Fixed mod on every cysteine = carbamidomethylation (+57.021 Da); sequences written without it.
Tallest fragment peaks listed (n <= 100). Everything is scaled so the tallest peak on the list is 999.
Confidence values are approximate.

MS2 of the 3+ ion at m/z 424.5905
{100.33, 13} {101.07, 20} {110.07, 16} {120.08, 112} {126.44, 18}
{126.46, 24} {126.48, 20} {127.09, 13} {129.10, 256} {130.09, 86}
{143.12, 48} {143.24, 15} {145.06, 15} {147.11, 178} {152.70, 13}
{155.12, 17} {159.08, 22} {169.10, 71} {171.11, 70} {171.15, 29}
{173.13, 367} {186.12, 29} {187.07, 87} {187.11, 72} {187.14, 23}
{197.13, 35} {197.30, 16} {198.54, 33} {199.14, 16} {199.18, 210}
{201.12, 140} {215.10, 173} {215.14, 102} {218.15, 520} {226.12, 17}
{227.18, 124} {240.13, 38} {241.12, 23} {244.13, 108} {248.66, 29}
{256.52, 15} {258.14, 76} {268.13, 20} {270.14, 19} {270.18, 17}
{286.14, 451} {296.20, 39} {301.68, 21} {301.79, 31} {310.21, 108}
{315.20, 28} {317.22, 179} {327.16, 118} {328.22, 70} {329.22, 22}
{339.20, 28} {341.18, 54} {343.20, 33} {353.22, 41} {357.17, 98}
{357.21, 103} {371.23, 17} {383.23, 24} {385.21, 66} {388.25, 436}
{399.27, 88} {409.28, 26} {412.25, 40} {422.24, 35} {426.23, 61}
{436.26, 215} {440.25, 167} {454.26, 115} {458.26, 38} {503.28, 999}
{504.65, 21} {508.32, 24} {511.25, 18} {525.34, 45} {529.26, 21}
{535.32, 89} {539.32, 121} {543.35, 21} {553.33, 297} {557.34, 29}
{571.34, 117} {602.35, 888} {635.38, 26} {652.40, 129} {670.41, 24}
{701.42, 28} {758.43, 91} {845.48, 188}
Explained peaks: 147.11 = y(1), 218.15 = y(2), 317.22 = y(3), 388.25 = y(4), 503.28 = y(5), 602.35 = y(6), 301.68 = y(6)++, 701.42 = y(7), 758.43 = y(8), 845.48 = y(9), 227.18 = b(2), 328.22 = b(3), 571.34 = b(6), 670.41 = b(7), 129.10 = y(1)-H2O, 130.09 = y(1)-NH3, 201.12 = y(2)-NH3, 371.23 = y(4)-NH3, 310.21 = b(3)-H2O, 409.28 = b(4)-H2O, 553.33 = b(6)-H2O, 652.40 = b(7)-H2O, 199.18 = a(2), 143.12 = AV-CO internal, 145.06 = SG internal, 159.08 = DA-CO internal, 169.10 = VS-H2O internal, 171.11 = AV internal, 171.15 = VV-CO internal, 187.07 = DA internal, 187.11 = VS internal, 187.14 = LT-CO internal, 197.13 = LT-H2O internal, 199.14 = VV internal, 215.10 = VD internal, 215.14 = LT internal, 226.12 = VSG-H2O internal, 244.13 = VSG internal, 286.14 = VDA internal, 343.20 = VSGV internal, 357.17 = DAVA internal, 385.21 = VVDA internal
Match: ILTVSGVVDAVAK (high)
Mods: none
Molecular formula: C57H102N14O18
Calculated monoisotopic mass: 1270.7497 Da
Mass error: +0.0 ppm
Intensity explained: 72%
Bonds covered: 11 of 12
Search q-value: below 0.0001
Protein: K Homology domain-containing protein (SMACR_04885, A0A8S8ZYY1)
Protein's organism: Sordaria macrospora
Observed mass: 1270.750 Da

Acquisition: Material from Sordaria macrospora was analysed. Recorded for this sample: strain: R19027 (wild type); genotype: wild type; genome: PRJNA391581; material: mycelium; time: 7 days; medium: BMM liquid medium; method: trypsin digestion, pH 8. The digesting enzyme was trypsin.